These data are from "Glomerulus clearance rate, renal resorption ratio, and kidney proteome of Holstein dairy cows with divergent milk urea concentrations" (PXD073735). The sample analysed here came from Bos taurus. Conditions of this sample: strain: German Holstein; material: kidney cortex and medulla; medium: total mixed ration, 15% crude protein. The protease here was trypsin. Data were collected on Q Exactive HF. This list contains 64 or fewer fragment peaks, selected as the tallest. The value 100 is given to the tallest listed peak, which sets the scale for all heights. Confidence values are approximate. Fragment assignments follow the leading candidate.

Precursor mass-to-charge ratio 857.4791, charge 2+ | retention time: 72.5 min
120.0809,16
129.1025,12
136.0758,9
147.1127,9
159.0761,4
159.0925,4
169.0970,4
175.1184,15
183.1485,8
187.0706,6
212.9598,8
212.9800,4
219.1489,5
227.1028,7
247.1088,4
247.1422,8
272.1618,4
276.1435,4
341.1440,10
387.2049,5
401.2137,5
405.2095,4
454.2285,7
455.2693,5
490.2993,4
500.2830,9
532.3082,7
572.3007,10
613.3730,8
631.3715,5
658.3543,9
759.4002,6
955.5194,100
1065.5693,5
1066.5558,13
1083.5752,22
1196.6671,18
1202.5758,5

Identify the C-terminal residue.
Arginine, written R.

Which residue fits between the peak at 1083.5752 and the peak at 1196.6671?
With a residue mass of 113.0841, leucine or isoleucine (L/I) matches the gap of 113.0919.

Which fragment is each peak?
[(120.0809, "Imm-F"), (159.0761, "int. GT"), (175.1184, "y1"), (187.0706, "int. AD"), (219.1489, "a2"), (247.1422, "b2"), (272.1618, "int. GTL"), (387.2049, "b4-H2O"), (405.2095, "b4"), (500.2830, "b5-H2O"), (613.3730, "b6-H2O"), (631.3715, "b6"), (658.3543, "y6"), (759.4002, "y7"), (955.5194, "y9"), (1065.5693, "y10-H2O"), (1066.5558, "y10-NH3"), (1083.5752, "y10"), (1196.6671, "y11")]

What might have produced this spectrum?
VFGTLLQPVTPSLADR (very high, 99%)